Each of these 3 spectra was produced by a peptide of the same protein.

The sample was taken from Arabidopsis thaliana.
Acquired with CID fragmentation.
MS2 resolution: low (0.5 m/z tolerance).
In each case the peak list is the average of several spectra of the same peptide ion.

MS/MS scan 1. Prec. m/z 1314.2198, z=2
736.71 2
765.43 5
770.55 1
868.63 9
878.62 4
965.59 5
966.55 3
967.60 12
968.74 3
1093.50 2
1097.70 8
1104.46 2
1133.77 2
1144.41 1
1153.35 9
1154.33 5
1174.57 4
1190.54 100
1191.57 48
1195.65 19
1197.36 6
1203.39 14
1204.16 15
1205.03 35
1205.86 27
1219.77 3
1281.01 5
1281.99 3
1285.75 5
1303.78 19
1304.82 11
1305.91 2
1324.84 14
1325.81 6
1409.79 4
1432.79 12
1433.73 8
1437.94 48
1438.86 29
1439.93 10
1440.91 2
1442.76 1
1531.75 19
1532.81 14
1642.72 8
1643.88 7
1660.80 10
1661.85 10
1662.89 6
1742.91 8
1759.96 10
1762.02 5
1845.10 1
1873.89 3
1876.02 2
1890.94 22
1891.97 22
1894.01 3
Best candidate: [+304.2054]-K[+304.2054]MVEVEIPQSLFEEQGR
Probability correct: 0.99
Fragment assignments:
736.71 2 ?
765.43 5 y6
770.55 1 ?
868.63 9 b2
878.62 4 y7
965.59 5 y8
966.55 3 y8 M+1
967.60 12 b3
968.74 3 b3 M+1
1093.50 2 y9
1097.70 8 ?
1104.46 2 ?
1133.77 2 ?
1144.41 1 ?
1153.35 9 ?
1154.33 5 ?
1174.57 4 ?
1190.54 100 y10
1191.57 48 y10 M+1
1195.65 19 b5
1197.36 6 ?
1203.39 14 ?
1204.16 15 ?
1205.03 35 ?
1205.86 27 ?
1219.77 3 ?
1281.01 5 ?
1281.99 3 ?
1285.75 5 y11-H2O
1303.78 19 y11
1304.82 11 y11 M+1
1305.91 2 ?
1324.84 14 b6
1325.81 6 b6 M+1
1409.79 4 a7
1432.79 12 y12
1433.73 8 y12 M+1
1437.94 48 b7
1438.86 29 b7 M+1
1439.93 10 ?
1440.91 2 ?
1442.76 1 ?
1531.75 19 y13
1532.81 14 y13 M+1
1642.72 8 ?
1643.88 7 ?
1660.80 10 y14
1661.85 10 y14 M+1
1662.89 6 ?
1742.91 8 y15-NH3
1759.96 10 y15
1762.02 5 ?
1845.10 1 b11-H2O
1873.89 3 y16-NH3
1876.02 2 ?
1890.94 22 y16
1891.97 22 y16 M+1
1894.01 3 ?

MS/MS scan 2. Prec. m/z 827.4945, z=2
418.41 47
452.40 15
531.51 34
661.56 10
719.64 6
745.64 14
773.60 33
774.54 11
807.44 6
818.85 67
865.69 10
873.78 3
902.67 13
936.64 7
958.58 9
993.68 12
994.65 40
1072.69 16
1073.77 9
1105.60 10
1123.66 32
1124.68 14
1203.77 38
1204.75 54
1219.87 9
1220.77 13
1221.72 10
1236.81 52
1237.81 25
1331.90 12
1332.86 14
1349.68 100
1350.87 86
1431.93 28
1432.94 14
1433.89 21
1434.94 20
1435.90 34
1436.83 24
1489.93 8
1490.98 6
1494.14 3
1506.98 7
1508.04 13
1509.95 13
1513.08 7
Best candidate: [+304.2054]-LLEIQGNMK[+304.2054]
Probability correct: 0.99
Fragment assignments:
418.41 47 b1
452.40 15 ?
531.51 34 b2
661.56 10 ?
719.64 6 ?
745.64 14 a4
773.60 33 b4
774.54 11 b4 M+1
807.44 6 ?
818.85 67 parent-H2O^2
865.69 10 ?
873.78 3 a5
902.67 13 ?
936.64 7 ?
958.58 9 b6
993.68 12 ?
994.65 40 y6
1072.69 16 b7
1073.77 9 b7 M+1
1105.60 10 y7-H2O
1123.66 32 y7
1124.68 14 y7 M+1
1203.77 38 b8
1204.75 54 ?
1219.87 9 ?
1220.77 13 ?
1221.72 10 ?
1236.81 52 y8
1237.81 25 y8 M+1
1331.90 12 ?
1332.86 14 ?
1349.68 100 ?
1350.87 86 ?
1431.93 28 ?
1432.94 14 ?
1433.89 21 ?
1434.94 20 ?
1435.90 34 ?
1436.83 24 ?
1489.93 8 ?
1490.98 6 ?
1494.14 3 ?
1506.98 7 ?
1508.04 13 ?
1509.95 13 ?
1513.08 7 ?

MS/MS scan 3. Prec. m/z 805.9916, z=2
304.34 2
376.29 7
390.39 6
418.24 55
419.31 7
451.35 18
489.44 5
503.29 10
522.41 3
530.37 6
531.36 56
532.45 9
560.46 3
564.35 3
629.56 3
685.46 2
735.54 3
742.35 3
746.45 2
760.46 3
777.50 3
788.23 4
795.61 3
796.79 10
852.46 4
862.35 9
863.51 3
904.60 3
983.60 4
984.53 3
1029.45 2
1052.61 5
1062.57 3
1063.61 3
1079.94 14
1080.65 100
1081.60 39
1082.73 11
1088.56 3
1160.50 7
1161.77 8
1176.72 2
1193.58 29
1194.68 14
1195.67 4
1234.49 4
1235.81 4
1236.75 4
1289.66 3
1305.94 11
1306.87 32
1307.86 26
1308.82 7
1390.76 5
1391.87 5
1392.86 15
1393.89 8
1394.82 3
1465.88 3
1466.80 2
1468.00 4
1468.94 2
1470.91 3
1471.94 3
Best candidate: [+304.2054]-LLPGC[+57.0215]TTLK[+304.2054]
Probability correct: 0.99
Fragment assignments:
304.34 2 ?
376.29 7 ?
390.39 6 a1
418.24 55 b1
419.31 7 b1 M+1
451.35 18 y1
489.44 5 ?
503.29 10 a2
522.41 3 ?
530.37 6 ?
531.36 56 b2
532.45 9 b2 M+1
560.46 3 ?
564.35 3 y2
629.56 3 ?
685.46 2 b4
735.54 3 ?
742.35 3 ?
746.45 2 ?
760.46 3 ?
777.50 3 ?
788.23 4 ?
795.61 3 ?
796.79 10 parent-H2O^2
852.46 4 ?
862.35 9 ?
863.51 3 ?
904.60 3 ?
983.60 4 y6
984.53 3 y6 M+1
1029.45 2 b7-H2O
1052.61 5 ?
1062.57 3 y7-H2O
1063.61 3 ?
1079.94 14 ?
1080.65 100 y7
1081.60 39 y7 M+1
1082.73 11 ?
1088.56 3 ?
1160.50 7 b8
1161.77 8 ?
1176.72 2 y8-NH3
1193.58 29 y8
1194.68 14 y8 M+1
1195.67 4 ?
1234.49 4 ?
1235.81 4 ?
1236.75 4 ?
1289.66 3 ?
1305.94 11 ?
1306.87 32 ?
1307.86 26 ?
1308.82 7 ?
1390.76 5 ?
1391.87 5 ?
1392.86 15 ?
1393.89 8 ?
1394.82 3 ?
1465.88 3 ?
1466.80 2 ?
1468.00 4 ?
1468.94 2 ?
1470.91 3 ?
1471.94 3 ?

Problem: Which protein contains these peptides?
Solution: Trigger factor-like protein TIG, Chloroplastic (TIG, Q8S9L5).

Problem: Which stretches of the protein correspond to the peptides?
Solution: LLPGCTTLK (373-381), KMVEVEIPQSLFEEQGR (413-429), LLEIQGNMK (436-444).

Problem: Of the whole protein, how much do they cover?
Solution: 35 of the 547 residues, or 6%.